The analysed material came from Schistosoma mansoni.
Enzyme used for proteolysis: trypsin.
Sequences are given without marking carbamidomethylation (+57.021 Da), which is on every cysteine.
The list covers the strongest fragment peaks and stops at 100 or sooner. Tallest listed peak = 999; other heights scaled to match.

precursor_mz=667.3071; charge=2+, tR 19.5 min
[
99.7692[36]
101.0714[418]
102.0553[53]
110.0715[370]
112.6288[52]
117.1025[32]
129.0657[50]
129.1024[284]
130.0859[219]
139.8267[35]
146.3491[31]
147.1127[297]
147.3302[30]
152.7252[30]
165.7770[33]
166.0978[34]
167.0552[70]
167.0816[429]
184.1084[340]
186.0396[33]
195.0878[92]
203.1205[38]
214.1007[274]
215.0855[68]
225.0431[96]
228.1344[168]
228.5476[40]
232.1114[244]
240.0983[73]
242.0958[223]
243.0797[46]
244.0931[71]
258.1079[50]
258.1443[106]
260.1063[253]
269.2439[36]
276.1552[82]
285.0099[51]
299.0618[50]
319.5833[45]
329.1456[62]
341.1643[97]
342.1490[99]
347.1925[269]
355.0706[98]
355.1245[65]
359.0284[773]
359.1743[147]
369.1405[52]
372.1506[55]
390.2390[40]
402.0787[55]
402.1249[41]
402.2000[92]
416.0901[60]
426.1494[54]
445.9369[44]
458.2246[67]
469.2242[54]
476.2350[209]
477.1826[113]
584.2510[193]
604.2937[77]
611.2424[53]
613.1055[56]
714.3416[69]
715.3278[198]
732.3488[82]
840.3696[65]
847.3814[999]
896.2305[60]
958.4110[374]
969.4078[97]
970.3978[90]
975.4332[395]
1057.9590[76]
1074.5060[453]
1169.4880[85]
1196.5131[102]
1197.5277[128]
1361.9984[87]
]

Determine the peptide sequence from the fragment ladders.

The neutral mass is 1332.600 Da for the 2+ precursor at m/z 667.3071.

y-ion ladder, read starting at the C-terminus, from H2O plus a proton (19.018):
y1 147.1127: +128.0949 = K
y2 276.1552: +129.0425 = E
y3 347.1925: +71.0373 = A
y4 476.2350: +129.0425 = E
y5 604.2937: +128.0587 = Q
y6 732.3488: +128.0551 = Q
y7 847.3814: +115.0326 = D
y8 975.4332: +128.0518 = Q
y9 1074.5060: +99.0728 = V
Last y -> MH+ (whole peptide): 259.10 = a mass that would fit C(+57.02) + V, or M + Q

b series | from N-terminus | start H+ (1.007):
b2 260.1063: +259.0990 = a mass that would fit C(+57.02) + V, or M + Q
b3 359.1743: +99.0680 = V

Together the steps give <259.0990>VQDQQEAEK, with each open stretch written as its mass.

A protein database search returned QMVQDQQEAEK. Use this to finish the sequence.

259.0990 Da is QM, whose residues add up to 259.099.
Its calculated mass is 1332.598 Da, and the precursor gives 1332.600.

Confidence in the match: almost certain, 99%
Peak assignments: 847.3814 is y_7 | 1074.5060 is y_9 | 101.0714 is a_1 | 975.4332 is y_8 | 958.4110 is y_8-NH3 | 147.1127 is y_1 | 129.1024 is y_1-H2O | 347.1925 is y_3 | 260.1063 is b_2 | 232.1114 is a_2 | 242.0958 is b_2-H2O | 130.0859 is y_1-NH3 | 476.2350 is y_4 | 715.3278 is y_6-NH3 | 584.2510 is b_5-H2O | 228.1344 is internal VQ | 359.1743 is b_3 | 258.1443 is y_2-H2O | 342.1490 is b_3-NH3 | 969.4078 is b_8-H2O | 341.1643 is b_3-H2O | 970.3978 is b_8-NH3 | 1169.4880 is b_10-H2O | 732.3488 is y_6 | 276.1552 is y_2 | 604.2937 is y_5 | 240.0983 is internal QE-H2O | 244.0931 is internal QD | 714.3416 is y_6-H2O | 458.2246 is y_4-H2O | 840.3696 is b_7-H2O | 329.1456 is internal QEA | 372.1506 is internal QDQ | 469.2242 is b_4-H2O | 102.0553 is imm E | 258.1079 is internal QE | 243.0797 is b_2-NH3